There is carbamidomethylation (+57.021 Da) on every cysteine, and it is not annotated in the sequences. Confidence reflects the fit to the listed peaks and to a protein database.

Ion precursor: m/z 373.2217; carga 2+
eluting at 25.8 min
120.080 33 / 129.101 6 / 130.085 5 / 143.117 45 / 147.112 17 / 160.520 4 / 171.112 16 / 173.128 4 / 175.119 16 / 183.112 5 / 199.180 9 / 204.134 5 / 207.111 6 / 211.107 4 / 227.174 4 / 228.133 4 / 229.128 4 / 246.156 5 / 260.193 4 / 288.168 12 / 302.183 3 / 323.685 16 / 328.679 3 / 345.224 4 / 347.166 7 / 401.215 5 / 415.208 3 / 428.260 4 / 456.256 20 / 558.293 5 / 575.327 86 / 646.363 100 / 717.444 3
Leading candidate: VAFT(-18.01)VAR (confidence 0.90)
PTMs: dehydration on T4; Chemical formula: C35H56N10O8; Explained intensity: 75%; Taxon: Caenorhabditis elegans; Order not shown by the fragments: none
What each peak is:
120.080 33 (F immonium) / 129.101 6 (none) / 130.085 5 (none) / 143.117 45 (a_2) / 147.112 17 (none) / 160.520 4 (none) / 171.112 16 (b_2) / 173.128 4 (none) / 175.119 16 (y_1) / 183.112 5 (internal T(-18.01)V) / 199.180 9 (none) / 204.134 5 (none) / 207.111 6 (none) / 211.107 4 (none) / 227.174 4 (none) / 228.133 4 (none) / 229.128 4 (y_2-NH3) / 246.156 5 (y_2) / 260.193 4 (none) / 288.168 12 (y_5++) / 302.183 3 (none) / 323.685 16 (y_6++) / 328.679 3 (none) / 345.224 4 (y_3) / 347.166 7 (none) / 401.215 5 (b_4) / 415.208 3 (none) / 428.260 4 (y_4) / 456.256 20 (none) / 558.293 5 (none) / 575.327 86 (y_5) / 646.363 100 (y_6) / 717.444 3 (none)

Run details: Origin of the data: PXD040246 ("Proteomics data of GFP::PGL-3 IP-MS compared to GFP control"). Species: Caenorhabditis elegans. Proteins were subjected to digestion with trypsin. Acquisition: HCD on Orbitrap Exploris 480.